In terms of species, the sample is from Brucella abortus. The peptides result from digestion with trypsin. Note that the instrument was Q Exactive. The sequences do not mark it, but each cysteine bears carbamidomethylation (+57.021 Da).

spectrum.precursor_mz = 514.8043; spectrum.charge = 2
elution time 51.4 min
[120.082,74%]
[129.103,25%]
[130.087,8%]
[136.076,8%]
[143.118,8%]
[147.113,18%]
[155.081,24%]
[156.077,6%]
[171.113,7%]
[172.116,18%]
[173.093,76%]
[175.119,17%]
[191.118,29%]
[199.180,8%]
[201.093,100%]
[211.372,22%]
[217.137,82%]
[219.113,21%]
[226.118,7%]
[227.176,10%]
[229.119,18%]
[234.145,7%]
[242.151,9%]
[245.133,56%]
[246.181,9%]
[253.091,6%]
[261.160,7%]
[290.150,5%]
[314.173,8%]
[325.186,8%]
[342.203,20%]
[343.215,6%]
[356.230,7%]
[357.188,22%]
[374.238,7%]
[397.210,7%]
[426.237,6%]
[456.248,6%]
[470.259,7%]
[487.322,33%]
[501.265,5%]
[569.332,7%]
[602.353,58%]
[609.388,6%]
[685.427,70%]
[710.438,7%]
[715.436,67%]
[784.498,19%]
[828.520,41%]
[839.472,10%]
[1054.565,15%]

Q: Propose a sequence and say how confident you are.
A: AEILDIQVK
Reliability: 0.99

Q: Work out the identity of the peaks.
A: {"y1-H2O": 129.103, "y1-NH3": 130.087, "y1": 147.113, "a2": 173.093, "y2": 246.181, "b3": 314.173, "int ILD": 342.203, "y3-H2O": 356.230, "y3": 374.238, "int DIQV": 456.248, "int LDIQ": 470.259, "y4": 487.322, "y5": 602.353, "y6": 715.436, "y7": 828.520}